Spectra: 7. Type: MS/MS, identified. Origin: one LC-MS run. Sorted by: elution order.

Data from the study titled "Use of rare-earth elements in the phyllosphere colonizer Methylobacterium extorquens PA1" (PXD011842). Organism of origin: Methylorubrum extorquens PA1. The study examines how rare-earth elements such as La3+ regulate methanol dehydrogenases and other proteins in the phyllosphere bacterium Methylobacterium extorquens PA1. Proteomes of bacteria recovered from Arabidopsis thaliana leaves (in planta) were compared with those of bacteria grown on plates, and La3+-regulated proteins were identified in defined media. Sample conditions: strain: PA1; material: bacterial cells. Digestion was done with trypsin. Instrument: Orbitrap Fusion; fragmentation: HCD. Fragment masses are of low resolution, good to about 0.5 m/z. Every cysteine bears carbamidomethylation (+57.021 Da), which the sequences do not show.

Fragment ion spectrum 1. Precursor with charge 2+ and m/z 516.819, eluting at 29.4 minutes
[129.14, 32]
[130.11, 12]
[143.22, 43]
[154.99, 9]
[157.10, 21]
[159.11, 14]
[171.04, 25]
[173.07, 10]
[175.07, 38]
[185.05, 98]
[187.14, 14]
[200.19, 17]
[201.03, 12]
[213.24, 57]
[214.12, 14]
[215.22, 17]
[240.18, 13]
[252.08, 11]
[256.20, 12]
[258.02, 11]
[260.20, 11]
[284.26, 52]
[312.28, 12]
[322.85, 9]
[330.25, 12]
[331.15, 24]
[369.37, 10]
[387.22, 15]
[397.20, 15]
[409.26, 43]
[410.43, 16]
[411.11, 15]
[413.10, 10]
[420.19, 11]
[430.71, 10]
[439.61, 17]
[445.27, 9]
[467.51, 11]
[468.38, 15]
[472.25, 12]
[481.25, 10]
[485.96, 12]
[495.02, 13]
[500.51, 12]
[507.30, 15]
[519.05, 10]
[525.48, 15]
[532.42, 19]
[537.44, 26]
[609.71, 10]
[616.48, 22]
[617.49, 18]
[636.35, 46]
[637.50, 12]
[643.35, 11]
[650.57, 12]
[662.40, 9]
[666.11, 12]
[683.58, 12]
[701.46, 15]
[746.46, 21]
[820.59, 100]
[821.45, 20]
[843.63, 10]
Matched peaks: [(175.07, "y1 +R"), (312.28, "y2 +H"), (409.26, "y3 +P"), (537.44, "y4 +Q"), (636.35, "y5 +V"), (820.59, "y7 +AI"), (467.51, "y8^2 +I"), (213.24, "b2 +VI"), (284.26, "b3 +A"), (397.20, "b4 +I"), (157.10, "y1-18"), (185.05, "a2"), (256.20, "a3"), (410.43, "y3 isotope"), (637.50, "y5 isotope"), (821.45, "y7 isotope")]
Hits: {"VIAIVQPHR": 0.99}
Elemental formula: C47H81N15O11; Precursor neutral mass: 1031.623 Da

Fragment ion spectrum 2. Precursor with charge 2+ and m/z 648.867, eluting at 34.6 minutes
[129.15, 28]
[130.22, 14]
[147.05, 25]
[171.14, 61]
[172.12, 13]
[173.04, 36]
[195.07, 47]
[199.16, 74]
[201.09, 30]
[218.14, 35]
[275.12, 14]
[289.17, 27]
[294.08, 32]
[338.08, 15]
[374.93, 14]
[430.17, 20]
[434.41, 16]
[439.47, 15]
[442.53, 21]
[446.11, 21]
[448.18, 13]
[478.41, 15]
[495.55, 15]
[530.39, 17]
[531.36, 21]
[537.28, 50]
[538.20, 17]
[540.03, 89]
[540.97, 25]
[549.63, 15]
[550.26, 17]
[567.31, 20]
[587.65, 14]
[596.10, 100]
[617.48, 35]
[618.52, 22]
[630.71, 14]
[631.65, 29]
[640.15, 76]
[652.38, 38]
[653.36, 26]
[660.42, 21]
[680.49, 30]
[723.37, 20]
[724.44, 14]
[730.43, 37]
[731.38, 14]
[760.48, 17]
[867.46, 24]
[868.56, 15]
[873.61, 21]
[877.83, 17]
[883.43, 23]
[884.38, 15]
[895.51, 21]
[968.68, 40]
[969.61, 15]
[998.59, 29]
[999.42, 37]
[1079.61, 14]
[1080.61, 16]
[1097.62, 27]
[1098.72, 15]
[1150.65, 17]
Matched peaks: [(147.05, "y1 +K"), (218.14, "y2 +A"), (289.17, "y3 +A"), (530.39, "y5 +QL"), (617.48, "y6 +S"), (730.43, "y7 +L"), (867.46, "y8 +H"), (434.41, "y8^2"), (968.68, "y9 +T"), (201.09, "b2 +SL"), (430.17, "b4 +QT"), (567.31, "b5 +H"), (680.49, "b6 +L"), (895.51, "b8 +SQ"), (1079.61, "b10 +LA"), (1150.65, "b11 +A"), (129.15, "y1-18"), (550.26, "b5-17"), (173.04, "a2"), (640.15, "parent-18^2"), (731.38, "y7 isotope"), (868.56, "y8 isotope"), (969.61, "y9 isotope")]
Hits: {"SLQTHLSQLAAK": 0.99}
Elemental formula: C56H97N17O18; Precursor neutral mass: 1295.719 Da

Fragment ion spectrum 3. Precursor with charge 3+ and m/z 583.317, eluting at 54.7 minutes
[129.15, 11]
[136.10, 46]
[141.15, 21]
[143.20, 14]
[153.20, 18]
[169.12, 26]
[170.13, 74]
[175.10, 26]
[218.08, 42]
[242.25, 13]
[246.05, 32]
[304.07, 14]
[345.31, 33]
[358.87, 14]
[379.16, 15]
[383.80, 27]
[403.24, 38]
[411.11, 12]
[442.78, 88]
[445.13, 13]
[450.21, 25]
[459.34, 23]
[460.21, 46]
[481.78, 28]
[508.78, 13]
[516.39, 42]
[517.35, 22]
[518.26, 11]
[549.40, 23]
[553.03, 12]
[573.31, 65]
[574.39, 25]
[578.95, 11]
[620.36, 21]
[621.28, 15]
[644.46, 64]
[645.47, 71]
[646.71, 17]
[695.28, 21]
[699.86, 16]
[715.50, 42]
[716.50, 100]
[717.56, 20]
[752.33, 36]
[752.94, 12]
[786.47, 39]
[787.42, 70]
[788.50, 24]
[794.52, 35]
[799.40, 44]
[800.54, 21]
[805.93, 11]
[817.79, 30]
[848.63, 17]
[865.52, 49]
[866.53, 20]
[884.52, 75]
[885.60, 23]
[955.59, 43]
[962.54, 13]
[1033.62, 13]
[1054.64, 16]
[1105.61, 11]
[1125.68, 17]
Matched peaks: [(175.10, "y1 +R"), (246.05, "y2 +A"), (345.31, "y3 +V"), (460.21, "y4 +D"), (573.31, "y5 +L"), (644.46, "y6 +A"), (715.50, "y7 +A"), (786.47, "y8 +A"), (242.25, "b2 +KL"), (799.40, "b7"), (962.54, "b8 +Y"), (481.78, "b8^2"), (1033.62, "b9 +A"), (553.03, "b10^2 +A"), (752.33, "b14^2"), (787.42, "b15^2 +A"), (136.10, "Y immonium"), (574.39, "y5 isotope"), (800.54, "b7 isotope")]
Hits: {"KLITNNDYAAALDVAR": 0.99}
Elemental formula: C76H126N22O25; Precursor neutral mass: 1746.929 Da

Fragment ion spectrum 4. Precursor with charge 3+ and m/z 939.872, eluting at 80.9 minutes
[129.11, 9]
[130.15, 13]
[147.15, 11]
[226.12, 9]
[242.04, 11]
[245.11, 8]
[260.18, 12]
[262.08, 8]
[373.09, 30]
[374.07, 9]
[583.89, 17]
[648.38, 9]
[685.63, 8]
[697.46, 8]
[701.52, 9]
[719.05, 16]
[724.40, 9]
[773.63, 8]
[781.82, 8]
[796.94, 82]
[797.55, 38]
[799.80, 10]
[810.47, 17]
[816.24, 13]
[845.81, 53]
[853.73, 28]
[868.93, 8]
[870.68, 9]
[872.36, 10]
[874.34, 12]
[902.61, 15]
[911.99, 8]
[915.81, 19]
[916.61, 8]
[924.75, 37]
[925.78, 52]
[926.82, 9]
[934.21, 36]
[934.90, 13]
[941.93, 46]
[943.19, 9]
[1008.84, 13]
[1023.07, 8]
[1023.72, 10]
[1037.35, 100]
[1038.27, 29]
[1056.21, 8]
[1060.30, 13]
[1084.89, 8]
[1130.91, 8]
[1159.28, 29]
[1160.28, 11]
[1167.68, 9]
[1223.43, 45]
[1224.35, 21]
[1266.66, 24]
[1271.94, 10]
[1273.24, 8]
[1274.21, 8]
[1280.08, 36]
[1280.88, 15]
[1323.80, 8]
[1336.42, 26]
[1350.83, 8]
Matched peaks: [(147.15, "y1 +K"), (260.18, "y2 +L"), (648.38, "y5 +FQI"), (1060.30, "y19^2"), (796.94, "y21^3 +IR"), (583.89, "b10^2"), (845.81, "b15^2"), (874.34, "b16^2 +G"), (924.75, "b17^2 +T"), (1037.35, "b19^2 +PQ"), (1159.28, "b21^2 +PF"), (1223.43, "b22^2 +Q"), (1280.08, "b23^2 +I"), (853.73, "b23^3"), (1336.42, "b24^2 +L"), (129.11, "y1-18"), (130.15, "y1-17"), (373.09, "y3 or y6^2"), (934.21, "parent-18^3")]
Hits: {"SQVDIRPVRDVTPLLGTPQPFQILK": 0.90}
Elemental formula: C128H213N35O36; Precursor neutral mass: 2816.594 Da

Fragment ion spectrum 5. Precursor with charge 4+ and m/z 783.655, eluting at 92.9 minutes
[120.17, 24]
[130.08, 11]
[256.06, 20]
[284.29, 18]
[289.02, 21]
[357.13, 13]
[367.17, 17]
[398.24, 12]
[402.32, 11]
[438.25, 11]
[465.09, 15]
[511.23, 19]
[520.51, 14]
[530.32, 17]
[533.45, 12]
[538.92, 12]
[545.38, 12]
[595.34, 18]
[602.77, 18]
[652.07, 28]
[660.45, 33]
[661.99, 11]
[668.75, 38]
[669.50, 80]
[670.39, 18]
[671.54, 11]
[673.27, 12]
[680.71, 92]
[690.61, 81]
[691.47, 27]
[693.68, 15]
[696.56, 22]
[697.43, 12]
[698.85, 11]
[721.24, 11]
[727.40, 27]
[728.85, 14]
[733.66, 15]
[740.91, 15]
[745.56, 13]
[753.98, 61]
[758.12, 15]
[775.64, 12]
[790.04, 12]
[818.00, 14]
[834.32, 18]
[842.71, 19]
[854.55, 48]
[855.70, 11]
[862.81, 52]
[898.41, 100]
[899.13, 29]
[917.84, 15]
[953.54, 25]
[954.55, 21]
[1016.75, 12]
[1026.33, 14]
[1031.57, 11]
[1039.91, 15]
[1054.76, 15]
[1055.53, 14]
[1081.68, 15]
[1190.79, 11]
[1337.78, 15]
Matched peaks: [(289.02, "y3 +GGR"), (402.32, "y4 +I"), (533.45, "y5 +M"), (696.56, "y6 +Y"), (854.55, "y8 +AS"), (953.54, "y9 +V"), (1054.76, "y10 +T"), (1337.78, "y12 +PW"), (669.50, "y12^2"), (733.66, "y14^2 +GA"), (398.24, "b4"), (511.23, "b5 +L"), (745.56, "b7 +PH"), (538.92, "b10^2 +ETT"), (595.34, "b11^2 +L"), (652.07, "b12^2 +L"), (680.71, "b13^2 +G"), (753.98, "b14^2 +F"), (834.32, "b15^2 +C"), (862.81, "b16^2 +G"), (898.41, "b17^2 +A"), (1039.91, "b19^2 +PW"), (693.68, "b19^3"), (727.40, "b7-18 or b20^3"), (120.17, "F immonium"), (697.43, "y6 isotope"), (855.70, "y8 isotope")]
Hits: {"IRGALPHETTLLGFCGAPWTVASYMIGGR": 0.99}
Elemental formula: C141H219N39O38S2; Precursor neutral mass: 3130.591 Da

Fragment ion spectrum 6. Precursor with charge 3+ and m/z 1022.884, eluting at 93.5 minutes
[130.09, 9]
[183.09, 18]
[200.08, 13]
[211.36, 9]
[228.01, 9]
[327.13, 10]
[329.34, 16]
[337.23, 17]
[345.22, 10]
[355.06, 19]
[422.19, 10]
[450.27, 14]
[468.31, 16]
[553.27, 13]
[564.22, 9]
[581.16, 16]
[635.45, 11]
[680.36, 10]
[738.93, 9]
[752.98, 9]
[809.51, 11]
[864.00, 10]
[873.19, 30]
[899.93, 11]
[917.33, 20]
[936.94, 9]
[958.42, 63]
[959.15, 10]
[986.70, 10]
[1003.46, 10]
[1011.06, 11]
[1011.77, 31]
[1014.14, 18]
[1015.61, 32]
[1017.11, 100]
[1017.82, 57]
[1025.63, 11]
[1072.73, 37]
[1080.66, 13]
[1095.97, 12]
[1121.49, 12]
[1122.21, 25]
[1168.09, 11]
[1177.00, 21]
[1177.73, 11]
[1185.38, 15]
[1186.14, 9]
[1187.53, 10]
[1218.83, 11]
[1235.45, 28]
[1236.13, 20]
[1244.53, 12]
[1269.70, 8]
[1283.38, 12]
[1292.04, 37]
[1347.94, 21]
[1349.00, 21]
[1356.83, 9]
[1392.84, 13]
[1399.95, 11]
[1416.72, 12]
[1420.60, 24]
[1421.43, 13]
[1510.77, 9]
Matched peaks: [(1015.61, "y10"), (1187.53, "y12 +GD"), (1244.53, "y13 +G"), (1416.72, "y15 +GD"), (873.19, "y18^2 +AEK"), (958.42, "y20^2 +GI"), (1121.49, "y23^2 +VLD"), (1235.45, "y25^2 +VQ"), (1292.04, "y26^2 +I"), (1420.60, "y29^2 +GSL"), (228.01, "b2 +QV"), (130.09, "y1-17"), (468.31, "b5-17"), (752.98, "b15-18^2"), (1017.82, "b21-18^2"), (200.08, "a2"), (680.36, "b7-17 or y14^2"), (1017.11, "parent-18^3")]
Hits: {"QVGSLIVQVLDGIAEKGDGGDAAVEAAVKEK": 0.90}
Elemental formula: C132H224N36O47; Precursor neutral mass: 3065.630 Da

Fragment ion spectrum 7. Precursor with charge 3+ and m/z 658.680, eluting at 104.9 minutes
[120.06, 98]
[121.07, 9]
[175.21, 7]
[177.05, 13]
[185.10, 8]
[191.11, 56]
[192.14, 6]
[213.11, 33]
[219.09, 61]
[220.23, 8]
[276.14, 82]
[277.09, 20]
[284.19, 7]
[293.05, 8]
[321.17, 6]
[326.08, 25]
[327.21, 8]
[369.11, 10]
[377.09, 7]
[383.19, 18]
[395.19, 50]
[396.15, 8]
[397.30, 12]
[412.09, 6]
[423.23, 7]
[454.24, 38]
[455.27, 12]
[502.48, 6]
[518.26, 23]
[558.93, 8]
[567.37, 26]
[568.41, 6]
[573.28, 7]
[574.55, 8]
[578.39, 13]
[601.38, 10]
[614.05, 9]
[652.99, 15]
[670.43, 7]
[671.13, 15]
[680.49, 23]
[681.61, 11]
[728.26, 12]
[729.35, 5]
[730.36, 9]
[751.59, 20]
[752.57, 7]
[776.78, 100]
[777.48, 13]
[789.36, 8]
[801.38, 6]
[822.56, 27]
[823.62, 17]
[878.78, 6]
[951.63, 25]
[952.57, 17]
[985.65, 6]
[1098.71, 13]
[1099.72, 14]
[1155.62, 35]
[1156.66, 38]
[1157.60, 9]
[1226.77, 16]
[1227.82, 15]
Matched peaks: [(175.21, "y1 +R"), (383.19, "y3 +HA"), (454.24, "y4 +A"), (567.37, "y5 +L"), (284.19, "y5^2"), (680.49, "y6 +L"), (751.59, "y7 +A"), (822.56, "y8 +A"), (951.63, "y9 +E"), (1098.71, "y10 +F"), (1155.62, "y11 +G"), (578.39, "y11^2"), (1226.77, "y12 +A"), (614.05, "y12^2"), (670.43, "y13^2 +L"), (728.26, "y14^2 +D"), (776.78, "y15^2 +P"), (518.26, "y15^3"), (878.78, "y17^2 +GF"), (219.09, "b2 +FA"), (276.14, "b3 +G"), (423.23, "b4 +F"), (730.36, "b7-18"), (801.38, "b8-18"), (191.11, "a2"), (652.99, "parent-18^3"), (120.06, "F immonium"), (455.27, "y4 isotope"), (568.41, "y5 isotope"), (681.61, "y6 isotope"), (752.57, "y7 isotope"), (823.62, "y8 isotope"), (952.57, "y9 isotope"), (1227.82, "y12 isotope")]
Hits: {"FAGFPDLAGFEAALLAHAR": 0.99}
Elemental formula: C93H136N24O24; Precursor neutral mass: 1973.018 Da